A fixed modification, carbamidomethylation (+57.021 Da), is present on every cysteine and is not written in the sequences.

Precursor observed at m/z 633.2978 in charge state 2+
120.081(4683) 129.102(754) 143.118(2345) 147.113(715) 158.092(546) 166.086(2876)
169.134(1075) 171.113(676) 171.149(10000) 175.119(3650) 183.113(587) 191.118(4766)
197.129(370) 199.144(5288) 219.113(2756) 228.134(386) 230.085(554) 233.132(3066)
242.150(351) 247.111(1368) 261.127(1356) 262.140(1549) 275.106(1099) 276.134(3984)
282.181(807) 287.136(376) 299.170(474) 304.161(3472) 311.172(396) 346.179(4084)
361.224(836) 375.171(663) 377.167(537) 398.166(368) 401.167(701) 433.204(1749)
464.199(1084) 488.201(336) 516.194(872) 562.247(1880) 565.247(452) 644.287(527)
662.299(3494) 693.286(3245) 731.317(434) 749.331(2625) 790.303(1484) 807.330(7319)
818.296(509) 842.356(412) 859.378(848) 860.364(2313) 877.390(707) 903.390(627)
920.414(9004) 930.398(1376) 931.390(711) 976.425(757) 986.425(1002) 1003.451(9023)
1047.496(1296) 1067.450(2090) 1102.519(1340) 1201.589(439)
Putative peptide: AFGIQSPTSDDK [very likely, 90%]
Modifications: none
Chemical formula: C54H84N14O21
Calculated monoisotopic mass: 1264.5935 Da
Precursor mass error: -9.9 ppm
Share of listed intensity explained: 29%
Residues whose order the peaks leave open: A1-F2
Explained peaks: imm(F) = 120.081, y1-H2O = 129.102, y1 = 147.113, a2 = 191.118, b2 = 219.113, y2 = 262.140, b3 = 276.134, int GIQ = 299.170, y7²⁺ = 375.171, y3 = 377.167, int PTSD = 401.167, y4 = 464.199, int PTSDD = 516.194, y5 = 565.247, y6-H2O = 644.287, y6 = 662.299, y7-H2O = 731.317, y7 = 749.331, y8-H2O = 859.378, y8-NH3 = 860.364, y8 = 877.390, y10 = 1047.496

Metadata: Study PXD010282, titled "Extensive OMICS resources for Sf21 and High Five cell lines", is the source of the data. Organisms in this study: Spodoptera frugiperda and Trichoplusia ni. Sample details: strain: Sf21; material: cells; extract: tryptic peptides, high pH reversed-phase prefractionated; method: MaxQuant Andromeda peak list, HCD FTMS. The peptides result from digestion with trypsin. Charge deconvolution was applied to those fragments whose charge was readable.